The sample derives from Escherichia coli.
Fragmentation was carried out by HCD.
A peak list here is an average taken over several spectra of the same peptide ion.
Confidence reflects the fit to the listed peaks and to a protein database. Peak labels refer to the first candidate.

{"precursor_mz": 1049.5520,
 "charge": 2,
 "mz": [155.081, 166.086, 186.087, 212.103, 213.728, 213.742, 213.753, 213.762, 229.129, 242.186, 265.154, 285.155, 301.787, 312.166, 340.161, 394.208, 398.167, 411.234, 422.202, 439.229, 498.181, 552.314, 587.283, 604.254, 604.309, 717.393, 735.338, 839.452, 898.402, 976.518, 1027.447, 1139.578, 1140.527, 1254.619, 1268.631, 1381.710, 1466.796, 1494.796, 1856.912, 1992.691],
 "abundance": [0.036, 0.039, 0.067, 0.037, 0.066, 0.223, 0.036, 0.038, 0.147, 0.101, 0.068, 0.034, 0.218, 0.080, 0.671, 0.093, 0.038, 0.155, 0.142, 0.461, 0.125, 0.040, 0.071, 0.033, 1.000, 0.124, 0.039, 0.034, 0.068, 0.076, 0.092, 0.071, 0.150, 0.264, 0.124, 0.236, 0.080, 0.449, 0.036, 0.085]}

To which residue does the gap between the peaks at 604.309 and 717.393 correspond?
Observed 113.084, residue mass 113.084, matched to leucine or isoleucine (L/I).

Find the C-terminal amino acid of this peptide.
Phenylalanine, written F.

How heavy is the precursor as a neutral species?
From (m/z − 1.00728) × 2 we get 2097.089 Da.

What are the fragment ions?
y_1 +F (166.086), y_2 +V (265.154), y_6 (604.309), y_7 +L (717.393), y_17 (1856.912), b_2 +LK (242.186), b_8 (839.452), b_9 +H (976.518), b_10 +Y (1139.578), b_11 +E (1268.631), b_12 +I (1381.710), b_13 +L (1494.796), y_6-NH3 (587.283), a_13 (1466.796), internal PG (155.081), internal GQ (186.087), internal PGG (212.103), internal GQV (285.155), internal PGGQ (340.161), internal PGQD (398.167), internal KPGQ (411.234), internal PGGQV (439.229)

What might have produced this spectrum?
LKPGQDSIHYEILPGGQVF, probability 99%